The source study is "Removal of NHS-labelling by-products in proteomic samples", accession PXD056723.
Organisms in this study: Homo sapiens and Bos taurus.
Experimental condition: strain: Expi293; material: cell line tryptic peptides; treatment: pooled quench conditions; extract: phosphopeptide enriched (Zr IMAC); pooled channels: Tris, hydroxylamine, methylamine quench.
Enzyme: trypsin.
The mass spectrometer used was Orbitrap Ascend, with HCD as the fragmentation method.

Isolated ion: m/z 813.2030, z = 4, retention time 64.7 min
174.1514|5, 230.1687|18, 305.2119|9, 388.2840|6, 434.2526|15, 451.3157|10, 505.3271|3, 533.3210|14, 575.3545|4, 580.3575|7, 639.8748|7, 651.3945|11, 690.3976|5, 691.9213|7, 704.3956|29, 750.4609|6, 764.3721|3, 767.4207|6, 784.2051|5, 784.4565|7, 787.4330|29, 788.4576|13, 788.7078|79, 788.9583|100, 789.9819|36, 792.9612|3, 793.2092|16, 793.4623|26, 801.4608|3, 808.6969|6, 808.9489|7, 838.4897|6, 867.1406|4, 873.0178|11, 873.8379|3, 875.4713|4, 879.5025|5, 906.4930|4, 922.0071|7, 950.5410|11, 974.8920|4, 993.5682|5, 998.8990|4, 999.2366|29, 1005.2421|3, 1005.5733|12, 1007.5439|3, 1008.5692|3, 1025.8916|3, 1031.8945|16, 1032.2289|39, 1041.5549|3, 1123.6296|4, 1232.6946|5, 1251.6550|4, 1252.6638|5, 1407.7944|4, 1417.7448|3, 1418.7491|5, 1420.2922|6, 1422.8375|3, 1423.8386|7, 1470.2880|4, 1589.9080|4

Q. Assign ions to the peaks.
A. y1 +K[TMTpro] = 451.3157, y2 +E = 580.3575, y3 +A = 651.3945, y4 +V = 750.4609, y5 +E = 879.5025, y6 +A = 950.5410, y7++ +K[TMTpro] = 691.9213, y9++ +PV = 789.9819, y11++ +PS[Phospho] = 922.0071, y16+++ = 906.4930, b1 +[TMTpro]-E = 434.2526, b2 +V = 533.3210, b5++ +PSK[TMTpro] = 575.3545, b6++ +E = 639.8748, b7 +E = 1407.7944, b7++ = 704.3956, b12+++ = 767.4207, b15+++ +AEV = 867.1406, y11-H3PO4++ = 873.0178, b9-H3PO4++ = 787.4330, a2 = 505.3271, precursor-H3PO4++++ = 788.7078, precursor-H2O++++ = 808.6969, precursor-NH3++++ = 808.9489, int(PSK[TMTpro]EE) = 875.4713, tag ion = 305.2119, precursor-H3PO4++++ 13C = 788.9583

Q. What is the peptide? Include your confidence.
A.
1) [TMTpro]-EVPSK[TMTpro]EEPS[Phospho]PVK[TMTpro]AEVAEK[TMTpro] (firm, 99%)

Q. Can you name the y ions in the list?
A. y1, y2, y3, y4, y5, y6, y7, y9, y11 and y16.

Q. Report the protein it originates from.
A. Microtubule-associated protein 1B (MAP1B, P46821, Homo sapiens), residues 606 to 623.

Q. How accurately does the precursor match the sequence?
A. Calculation gives m/z 813.2086, hence an error of -6.8 ppm.

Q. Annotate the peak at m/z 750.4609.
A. Assignment for m/z 750.4609: y4, i.e. the last 4 residues (VAEK), charge 1+.